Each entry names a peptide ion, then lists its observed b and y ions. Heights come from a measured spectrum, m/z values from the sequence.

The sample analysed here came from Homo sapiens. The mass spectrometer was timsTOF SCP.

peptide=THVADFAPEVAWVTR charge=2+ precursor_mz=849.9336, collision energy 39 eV
239.114 / 54 "b2"
276.167 / 52 "y2"
338.182 / 65 "b3"
375.235 / 100 "y3"
409.219 / 65 "b4"
524.246 / 29 "b5"
561.314 / 69 "y4"
632.352 / 41 "y5"
671.315 / 50 "b6"
742.352 / 98 "b7"
839.405 / 58 "b8"
860.462 / 51 "y7"
957.515 / 46 "y8"
968.447 / 64 "b9"
1028.552 / 71 "y9"
1067.516 / 50 "b10"
1175.621 / 22 "y10"
1290.648 / 42 "y11"
1361.685 / 60 "y12"

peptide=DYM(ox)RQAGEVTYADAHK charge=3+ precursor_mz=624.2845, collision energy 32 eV
284.172 / 71 "y2"
352.672 / 69 "y6²⁺"
355.209 / 43 "y3"
391.169 / 81 "b6²⁺"
403.196 / 51 "y7²⁺"
419.679 / 54 "b7²⁺"
452.730 / 89 "y8²⁺"
470.236 / 100 "y4"
484.201 / 51 "b8²⁺"
541.273 / 63 "y5"
584.259 / 83 "b10²⁺"
704.336 / 90 "y6"
710.293 / 54 "b5"
781.330 / 38 "b6"
796.878 / 64 "y14²⁺"
805.384 / 50 "y7"
838.351 / 50 "b7"
904.452 / 14 "y8"
967.394 / 67 "b8"
1033.495 / 50 "y9"
1066.462 / 31 "b9"
1161.553 / 37 "y11"
1167.510 / 56 "b10"

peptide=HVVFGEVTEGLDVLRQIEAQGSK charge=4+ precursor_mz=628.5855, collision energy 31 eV
291.166 / 64 "y3"
336.203 / 44 "b3"
384.706 / 41 "b7²⁺"
435.229 / 63 "b8²⁺"
483.271 / 36 "b4"
490.262 / 33 "y5"
540.293 / 20 "b5"
565.320 / 64 "y10²⁺"
614.854 / 62 "y11²⁺"
619.305 / 35 "y6"
642.317 / 40 "b12²⁺"
669.336 / 100 "b6"
672.367 / 67 "y12²⁺"
728.910 / 43 "y13²⁺"
757.420 / 48 "y14²⁺"
768.404 / 41 "b7"
821.942 / 55 "y15²⁺"
869.452 / 9 "b8"
872.465 / 47 "y16²⁺"

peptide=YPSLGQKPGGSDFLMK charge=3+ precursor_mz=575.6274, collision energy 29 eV
278.153 / 41 "y2"
348.155 / 70 "b3"
391.237 / 31 "y3"
476.234 / 88 "y9²⁺"
518.261 / 77 "b5"
538.306 / 72 "y4"
540.281 / 81 "y10²⁺"
632.821 / 53 "y12²⁺"
646.320 / 73 "b6"
653.333 / 27 "y5"
667.822 / 59 "b13²⁺"
689.363 / 69 "y13²⁺"
732.879 / 48 "y14²⁺"
774.414 / 65 "b7"
781.406 / 100 "y15²⁺"
854.408 / 46 "y8"
951.460 / 54 "y9"
1079.555 / 36 "y10"

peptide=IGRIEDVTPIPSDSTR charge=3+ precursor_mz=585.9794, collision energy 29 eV
327.214 / 2 "b3"
331.659 / 21 "y6²⁺"
342.687 / 6 "b6²⁺"
363.199 / 9 "y3"
388.201 / 3 "y7²⁺"
392.222 / 3 "b7²⁺"
436.727 / 5 "y8²⁺"
440.298 / 3 "b4"
442.745 / 10 "b8²⁺"
478.226 / 11 "y4"
487.251 / 4 "y9²⁺"
491.272 / 6 "b9²⁺"
547.814 / 1 "b10²⁺"
565.258 / 13 "y5"
569.341 / 2 "b5"
596.340 / 3 "b11²⁺"
662.310 / 100 "y6"
684.367 / 10 "b6"
715.362 / 3 "y13²⁺"
775.394 / 3 "y7"
783.436 / 17 "b7"
872.447 / 12 "y8"
884.484 / 16 "b8"
973.495 / 3 "y9"
1094.620 / 5 "b10"

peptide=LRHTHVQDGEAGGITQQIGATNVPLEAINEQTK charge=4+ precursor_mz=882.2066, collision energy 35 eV
376.219 / 89 "y3"
466.738 / 71 "y8²⁺"
505.262 / 44 "y4"
571.806 / 32 "y10²⁺"
619.305 / 74 "y5"
621.340 / 100 "y11²⁺"
622.810 / 72 "b11²⁺"
732.389 / 52 "y6"
736.374 / 64 "b14²⁺"
744.426 / 36 "b6"
786.898 / 48 "b15²⁺"
803.426 / 6 "y7"
914.956 / 70 "b17²⁺"
932.468 / 62 "y8"
971.498 / 59 "b18²⁺"
977.516 / 26 "y18²⁺"
987.512 / 43 "b8"
1000.009 / 75 "b19²⁺"
1045.552 / 28 "y9"
1142.605 / 48 "y10"
1192.607 / 40 "b23²⁺"
1362.197 / 6 "b26²⁺"

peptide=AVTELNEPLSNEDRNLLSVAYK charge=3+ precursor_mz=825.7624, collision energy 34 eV
401.203 / 37 "b4"
514.287 / 29 "b5"
589.830 / 33 "y10²⁺"
628.330 / 36 "b6"
654.351 / 15 "y11²⁺"
754.889 / 28 "y13²⁺"
757.373 / 21 "b7"
811.431 / 54 "y14²⁺"
859.957 / 100 "y15²⁺"
924.479 / 38 "y16²⁺"
981.500 / 37 "y17²⁺"
1038.042 / 51 "y18²⁺"
1102.563 / 42 "y19²⁺"
1153.087 / 31 "y20²⁺"

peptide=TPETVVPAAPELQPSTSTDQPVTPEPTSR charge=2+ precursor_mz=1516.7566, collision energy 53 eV
460.251 / 83 "y4"
627.335 / 63 "b6"
686.347 / 53 "y6"
866.462 / 100 "b9"
983.516 / 52 "y9"
1517.785 / 22 "b15"

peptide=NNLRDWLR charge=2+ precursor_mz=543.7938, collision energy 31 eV
229.093 / 30 "b2"
288.203 / 17 "y2"
342.177 / 21 "b3"
474.282 / 100 "y3"
498.278 / 56 "b4"
589.309 / 37 "y4"
613.305 / 54 "b5"
799.385 / 17 "b6"
912.469 / 26 "b7"

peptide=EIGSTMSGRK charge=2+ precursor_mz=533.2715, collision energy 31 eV
300.155 / 50 "b3"
303.214 / 55 "y2"
360.235 / 54 "y3"
447.267 / 94 "y4"
578.308 / 100 "y5"
679.356 / 6 "y6"
766.388 / 64 "y7"
823.409 / 30 "y8"
936.493 / 32 "y9"

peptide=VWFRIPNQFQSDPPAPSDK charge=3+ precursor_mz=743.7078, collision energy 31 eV
286.155 / 46 "b2"
349.172 / 26 "y3"
356.187 / 66 "y7²⁺"
433.223 / 100 "b3"
446.225 / 79 "y4"
457.217 / 11 "y9²⁺"
517.262 / 77 "y5"
521.285 / 71 "b8²⁺"
589.325 / 30 "b4"
594.780 / 73 "y11²⁺"
594.819 / 53 "b9²⁺"
614.314 / 35 "y6"
658.810 / 51 "y12²⁺"
658.849 / 65 "b10²⁺"
702.365 / 71 "b11²⁺"
702.409 / 53 "b5"
711.367 / 65 "y7"
759.878 / 73 "b12²⁺"
764.357 / 50 "y14²⁺"
799.461 / 39 "b6"
826.394 / 56 "y8"
892.449 / 14 "b15²⁺"
898.950 / 45 "y16²⁺"
913.426 / 27 "y9"
913.504 / 34 "b7"
972.484 / 72 "y17²⁺"
984.492 / 86 "b17²⁺"
1041.485 / 59 "y10"
1041.563 / 32 "b8"
1065.524 / 19 "y18²⁺"
1188.553 / 44 "y11"
1188.631 / 23 "b9"
1518.749 / 20 "b12"

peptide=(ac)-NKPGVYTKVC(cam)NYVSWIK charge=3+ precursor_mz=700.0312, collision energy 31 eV
260.197 / 61 "y2"
446.276 / 45 "y3"
455.245 / 9 "y7²⁺"
465.756 / 69 "b8²⁺"
515.290 / 67 "b9²⁺"
533.308 / 68 "y4"
535.260 / 96 "y8²⁺"
584.795 / 61 "y9²⁺"
632.377 / 72 "y5"
701.362 / 100 "b6"
733.858 / 64 "b12²⁺"
783.393 / 70 "b13²⁺"
795.440 / 45 "y6"
909.483 / 32 "y7"
1029.573 / 32 "b9"
1069.514 / 49 "y8"
1168.582 / 29 "y9"
1189.603 / 35 "b10"

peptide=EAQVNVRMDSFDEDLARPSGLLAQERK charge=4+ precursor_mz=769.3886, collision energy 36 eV
329.146 / 81 "b3"
372.722 / 100 "y6²⁺"
428.214 / 42 "b4"
542.257 / 37 "b5"
560.315 / 40 "y4"
631.352 / 63 "y5"
663.386 / 64 "y12²⁺"
719.928 / 75 "y13²⁺"
744.436 / 46 "y6"
761.336 / 16 "b13²⁺"
818.849 / 77 "b14²⁺"
841.963 / 82 "y15²⁺"
899.476 / 53 "y16²⁺"
1016.527 / 86 "y18²⁺"